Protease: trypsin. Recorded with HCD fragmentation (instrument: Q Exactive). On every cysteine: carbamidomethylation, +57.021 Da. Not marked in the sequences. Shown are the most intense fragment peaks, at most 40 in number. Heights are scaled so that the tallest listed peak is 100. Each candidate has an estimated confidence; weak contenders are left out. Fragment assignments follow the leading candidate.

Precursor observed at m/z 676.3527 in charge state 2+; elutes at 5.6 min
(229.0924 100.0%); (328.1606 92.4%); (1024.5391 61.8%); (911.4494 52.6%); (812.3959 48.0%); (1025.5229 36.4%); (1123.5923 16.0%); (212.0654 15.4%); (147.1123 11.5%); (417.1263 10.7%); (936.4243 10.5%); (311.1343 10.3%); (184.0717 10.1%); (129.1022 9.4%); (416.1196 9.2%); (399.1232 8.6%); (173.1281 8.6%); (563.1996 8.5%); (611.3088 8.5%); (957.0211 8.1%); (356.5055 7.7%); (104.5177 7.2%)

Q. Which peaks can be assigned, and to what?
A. {"147.1123": "y1", "611.3088": "y5", "812.3959": "y7", "911.4494": "y8", "1024.5391": "y9", "1123.5923": "y10", "229.0924": "b2", "328.1606": "b3", "129.1022": "y1-H2O", "212.0654": "b2-NH3", "311.1343": "b3-NH3"}

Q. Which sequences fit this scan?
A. {"NNVLVNSPHTEK": "99%"}